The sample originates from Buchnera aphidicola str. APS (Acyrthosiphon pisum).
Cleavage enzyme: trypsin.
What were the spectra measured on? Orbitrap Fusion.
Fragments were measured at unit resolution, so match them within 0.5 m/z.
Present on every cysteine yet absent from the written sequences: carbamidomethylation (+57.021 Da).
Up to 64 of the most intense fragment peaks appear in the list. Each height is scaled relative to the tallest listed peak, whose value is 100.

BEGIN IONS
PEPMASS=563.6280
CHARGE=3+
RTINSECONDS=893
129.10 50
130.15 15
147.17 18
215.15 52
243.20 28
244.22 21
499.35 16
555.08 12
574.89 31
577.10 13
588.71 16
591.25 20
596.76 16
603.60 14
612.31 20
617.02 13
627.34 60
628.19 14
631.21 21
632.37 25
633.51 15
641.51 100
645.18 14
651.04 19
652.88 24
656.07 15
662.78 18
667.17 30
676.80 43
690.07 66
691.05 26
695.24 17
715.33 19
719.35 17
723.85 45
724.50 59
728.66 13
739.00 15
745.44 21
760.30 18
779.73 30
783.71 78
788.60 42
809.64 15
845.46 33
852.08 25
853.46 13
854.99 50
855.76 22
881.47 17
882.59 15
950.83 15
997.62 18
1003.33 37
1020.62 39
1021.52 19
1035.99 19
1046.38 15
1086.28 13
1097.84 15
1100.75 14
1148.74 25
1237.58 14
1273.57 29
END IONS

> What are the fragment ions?
y1-H2O (129.10), y1 (147.17), a2 (215.15), b2 (243.20), y10²⁺ (574.89), y5 (591.25), b12²⁺ (651.04), y12²⁺ (667.17), y6 (719.35), y13²⁺ (723.85), y14²⁺ (788.60), y9 (1020.62), y9 M+1 (1021.52), y10 (1148.74)

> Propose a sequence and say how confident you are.
LENALKGEDKSDIEK
Est. probability: 0.99

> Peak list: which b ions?
b2 and b12.